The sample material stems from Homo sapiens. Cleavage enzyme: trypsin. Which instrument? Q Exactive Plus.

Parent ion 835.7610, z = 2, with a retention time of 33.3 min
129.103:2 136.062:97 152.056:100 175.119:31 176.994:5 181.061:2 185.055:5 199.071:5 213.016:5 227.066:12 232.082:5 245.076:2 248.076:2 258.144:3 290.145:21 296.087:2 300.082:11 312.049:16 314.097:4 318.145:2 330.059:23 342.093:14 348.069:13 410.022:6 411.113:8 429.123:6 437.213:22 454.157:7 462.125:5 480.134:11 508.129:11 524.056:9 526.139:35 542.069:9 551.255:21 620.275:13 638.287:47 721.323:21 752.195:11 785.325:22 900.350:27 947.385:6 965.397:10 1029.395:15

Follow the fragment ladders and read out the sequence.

The precursor appears at m/z 835.7610 with charge 2+; its neutral mass is 1669.507 Da.

The y ions, taken from the C-terminus, build up from water plus a proton (19.018):
y1 175.119: +156.101 = R
y2 290.145: +115.026 = D
y3 437.213: +147.068 = F
y4 551.255: +114.042 = N
y5 638.287: +87.032 = S
y6 785.325: +147.038 = M(+15.99)
y7 900.350: +115.025 = D
y8 1029.395: +129.045 = E
From the last y ion up to MH+: 641.12 = a gap, not read here

Combined: [gap 641.12]EDM(+15.99)SNFDR. These steps give only the mass of each gap.

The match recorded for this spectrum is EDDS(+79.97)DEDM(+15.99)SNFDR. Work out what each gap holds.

641.12 Da is EDDS(+79.97)D, whose residues add up to 641.122.
Calculated mass 1669.509 Da; observed 1669.507 Da.

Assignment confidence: 99%
Fragment annotation:
175.119,y1
290.145,y2
437.213,y3
551.255,y4
638.287,y5
785.325,y6
900.350,y7
1029.395,y8
245.076,b2
620.275,y5-H2O
721.323,y6-CH4SO
965.397,y8-CH4SO
227.066,b2-H2O
342.093,b3-H2O
429.123,b4-H3PO4